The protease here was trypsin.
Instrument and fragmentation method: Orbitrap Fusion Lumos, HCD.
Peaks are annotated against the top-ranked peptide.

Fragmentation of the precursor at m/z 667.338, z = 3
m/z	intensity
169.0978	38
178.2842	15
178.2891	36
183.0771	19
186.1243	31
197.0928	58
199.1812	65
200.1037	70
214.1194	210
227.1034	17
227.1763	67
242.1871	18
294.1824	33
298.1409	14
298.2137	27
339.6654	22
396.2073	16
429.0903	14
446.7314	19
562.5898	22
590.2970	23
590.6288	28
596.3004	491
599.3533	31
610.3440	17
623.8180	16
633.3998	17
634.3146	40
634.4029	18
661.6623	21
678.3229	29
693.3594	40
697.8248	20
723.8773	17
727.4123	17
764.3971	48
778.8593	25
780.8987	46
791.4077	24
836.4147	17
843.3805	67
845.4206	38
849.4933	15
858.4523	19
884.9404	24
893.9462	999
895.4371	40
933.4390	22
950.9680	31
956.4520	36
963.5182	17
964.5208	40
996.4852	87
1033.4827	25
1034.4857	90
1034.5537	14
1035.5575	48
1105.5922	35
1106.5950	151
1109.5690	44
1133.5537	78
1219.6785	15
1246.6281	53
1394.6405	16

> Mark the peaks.
mz,ion
893.9462,y16²⁺
596.3004,y16³⁺
214.1194,b2
996.4852,y9
197.0928,b2-NH3
1246.6281,y11
764.3971,y7
780.8987,y14²⁺
1109.5690,y10
634.3146,y17³⁺
693.3594,y6
895.4371,y8
845.4206,y15²⁺
294.1824,y2
186.1243,a2
950.9680,y17²⁺
678.3229,internal PENSIH
884.9404,y16-H2O²⁺
661.6623,precursor-NH3³⁺
836.4147,y15-H2O²⁺
227.1034,internal PE
723.8773,y13²⁺
623.8180,y11²⁺

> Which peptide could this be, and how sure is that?
VNPENSIHLTMAGNEVFK
Match confidence: 0.99